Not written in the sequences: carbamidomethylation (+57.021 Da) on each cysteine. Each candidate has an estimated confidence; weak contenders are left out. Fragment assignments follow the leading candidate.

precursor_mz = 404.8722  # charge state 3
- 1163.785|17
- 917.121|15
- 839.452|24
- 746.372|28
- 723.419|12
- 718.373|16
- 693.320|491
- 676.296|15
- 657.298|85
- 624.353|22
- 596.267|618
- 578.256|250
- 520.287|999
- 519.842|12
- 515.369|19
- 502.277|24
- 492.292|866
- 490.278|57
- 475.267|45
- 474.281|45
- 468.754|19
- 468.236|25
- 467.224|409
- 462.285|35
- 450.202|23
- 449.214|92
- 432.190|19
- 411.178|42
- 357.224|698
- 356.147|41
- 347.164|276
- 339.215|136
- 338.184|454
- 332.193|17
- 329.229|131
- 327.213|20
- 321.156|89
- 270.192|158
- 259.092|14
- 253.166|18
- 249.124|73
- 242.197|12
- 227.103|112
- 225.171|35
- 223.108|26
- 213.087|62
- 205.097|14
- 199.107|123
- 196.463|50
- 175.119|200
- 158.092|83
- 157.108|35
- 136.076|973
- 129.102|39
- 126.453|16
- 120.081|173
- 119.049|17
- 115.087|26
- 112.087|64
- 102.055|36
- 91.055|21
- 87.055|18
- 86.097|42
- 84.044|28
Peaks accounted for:
175.119 → y1 +R
338.184 → y2 +Y
467.224 → y3 +E
596.267 → y4 +E
693.320 → y5 +P
347.164 → y5++
270.192 → b2 +RL
357.224 → b3 +S
520.287 → b4 +Y
157.108 → y1-H2O
158.092 → y1-NH3
321.156 → y2-NH3
449.214 → y3-H2O
450.202 → y3-NH3
578.256 → y4-H2O
676.296 → y5-NH3
253.166 → b2-NH3
339.215 → b3-H2O
502.277 → b4-H2O
242.197 → a2
329.229 → a3
492.292 → a4
199.107 → internal-PE-CO
227.103 → internal-PE
259.092 → internal-EE
356.147 → internal-PEE
84.044 → immonium E-H2O
86.097 → immonium L/I
102.055 → immonium E
112.087 → immonium R-NH3
136.076 → immonium Y
Best match: RLSYPEEYR
Match probability: 0.99
Mods: none; Elemental formula: C54H81N15O17; Share of listed intensity explained: 87%; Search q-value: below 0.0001; Observed mass: 1211.595 Da; Order not fixed by the main ion series: R1-L2

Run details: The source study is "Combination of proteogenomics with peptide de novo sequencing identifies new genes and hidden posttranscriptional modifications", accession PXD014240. organism=Sordaria macrospora. Conditions of this sample: strain: R19027 (wild type); genotype: wild type; genome: PRJNA391581; material: mycelium; time: 7 days; medium: BMM liquid medium; method: trypsin digestion, pH 8. The proteins underwent trypsin digestion.